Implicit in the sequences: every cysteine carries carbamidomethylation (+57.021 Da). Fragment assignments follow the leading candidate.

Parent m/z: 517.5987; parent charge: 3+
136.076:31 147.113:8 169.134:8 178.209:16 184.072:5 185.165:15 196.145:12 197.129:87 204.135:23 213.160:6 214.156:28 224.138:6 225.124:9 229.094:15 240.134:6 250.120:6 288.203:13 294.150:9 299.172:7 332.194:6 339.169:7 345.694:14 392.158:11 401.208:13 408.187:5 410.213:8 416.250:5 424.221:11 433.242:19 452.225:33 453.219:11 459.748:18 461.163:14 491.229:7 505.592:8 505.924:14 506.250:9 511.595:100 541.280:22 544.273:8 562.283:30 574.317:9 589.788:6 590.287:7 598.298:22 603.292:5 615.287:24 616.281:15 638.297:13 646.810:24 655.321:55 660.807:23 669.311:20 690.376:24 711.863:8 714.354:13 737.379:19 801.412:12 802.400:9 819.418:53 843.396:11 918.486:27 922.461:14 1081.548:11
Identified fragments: 147.113 y1, 204.135 y2, 332.194 y3, 433.242 y4, 562.283 y5, 690.376 y6, 345.694 y6++, 819.418 y7, 410.213 y7++, 918.486 y8, 459.748 y8++, 1081.548 y9, 541.280 y9++, 598.298 y10++, 655.321 y11++, 711.863 y12++, 544.273 y5-H2O, 801.412 y7-H2O, 802.400 y7-NH3, 401.208 y7-H2O++, 589.788 y10-NH3++, 646.810 y11-NH3++, 224.138 b2-H2O, 225.124 b2-NH3, 339.169 b3-NH3, 452.225 b4-H2O, 615.287 b5-H2O, 616.281 b5-NH3, 714.354 b6-H2O, 843.396 b7-H2O, 214.156 a2, 511.595 precursor-H2O+++, 229.094 internal NN, 392.158 internal NNY, 136.076 immonium Y, 590.287 y10-NH3++ isotope
Assignment: QINNYVEKETQGK - confident, 99%
Modified residues: none
Molecular formula: C66H107N19O24
Monoisotopic mass: 1549.7736 Da
Error: +0.4 ppm
Matched intensity: 66%
Bonds covered: 12 of 12
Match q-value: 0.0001
Likely co-fragmented peptide: LGQYASPTAK (2+, m/z 518.28): 299.172 b3, 416.250 y4, 574.317 y6, 737.379 y7, 922.461 y9

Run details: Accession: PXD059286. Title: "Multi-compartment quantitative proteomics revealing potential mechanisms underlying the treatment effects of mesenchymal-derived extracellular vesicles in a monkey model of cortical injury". The sample was obtained from Macaca mulatta. Recorded for this sample: material: depleted plasma; health: cortical injury of primary motor cortex; time: 14 days after injury (before second infusion). The peptides result from digestion with trypsin. Mass spectrometer: Orbitrap Fusion Lumos. Fragmentation method: HCD.